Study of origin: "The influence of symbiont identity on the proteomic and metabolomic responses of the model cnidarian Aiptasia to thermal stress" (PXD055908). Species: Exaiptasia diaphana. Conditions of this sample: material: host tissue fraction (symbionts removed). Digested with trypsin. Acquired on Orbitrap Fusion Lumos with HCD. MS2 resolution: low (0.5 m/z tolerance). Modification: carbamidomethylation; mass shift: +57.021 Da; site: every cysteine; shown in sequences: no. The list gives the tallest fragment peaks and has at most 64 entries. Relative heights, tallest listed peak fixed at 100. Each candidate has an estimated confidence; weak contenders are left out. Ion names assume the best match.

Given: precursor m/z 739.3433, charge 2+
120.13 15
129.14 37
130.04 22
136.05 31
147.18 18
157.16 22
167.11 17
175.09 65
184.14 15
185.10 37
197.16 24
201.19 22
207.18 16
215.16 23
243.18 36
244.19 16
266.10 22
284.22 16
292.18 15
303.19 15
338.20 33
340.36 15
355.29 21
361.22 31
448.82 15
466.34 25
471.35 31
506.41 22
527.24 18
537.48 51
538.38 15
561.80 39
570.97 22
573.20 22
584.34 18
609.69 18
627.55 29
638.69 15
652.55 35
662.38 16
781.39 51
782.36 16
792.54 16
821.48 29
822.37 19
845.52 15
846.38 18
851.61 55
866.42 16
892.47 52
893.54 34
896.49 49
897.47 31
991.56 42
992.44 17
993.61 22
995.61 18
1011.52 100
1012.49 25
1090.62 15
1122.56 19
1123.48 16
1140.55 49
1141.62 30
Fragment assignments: 175.09 y1 +R, 303.19 y2 +K, 466.34 y3 +Y, 537.48 y4 +A, 781.39 y6 +ED, 896.49 y7 +D, 448.82 y7++, 1011.52 y8 +D, 506.41 y8++, 1140.55 y9 +E, 570.97 y9++, 627.55 y10++ +L, 338.20 b3 +(-17.03)-QLL, 157.16 y1-H2O, 1122.56 y9-H2O, 207.18 b2-H2O, 197.16 a2, 652.55 y5 or b11++, 136.05 Imm-Y, 538.38 y4 M+1, 782.36 y6 M+1, 897.47 y7 M+1, 1141.62 y9 M+1
Peptide: (-17.03)-QLLEDDEDAYKR 0.99
PTMs: cyclisation to pyroglutamate on the N-terminus; Mass error: -0.8 ppm; Intensity explained: 44%; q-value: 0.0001; From protein: Large ribosomal subunit protein uL18 (A0A913YC30); Position in protein: 210-221; Neutral mass: 1476.672 Da; Residues whose order the peaks leave open: Q1-L2, E7-D8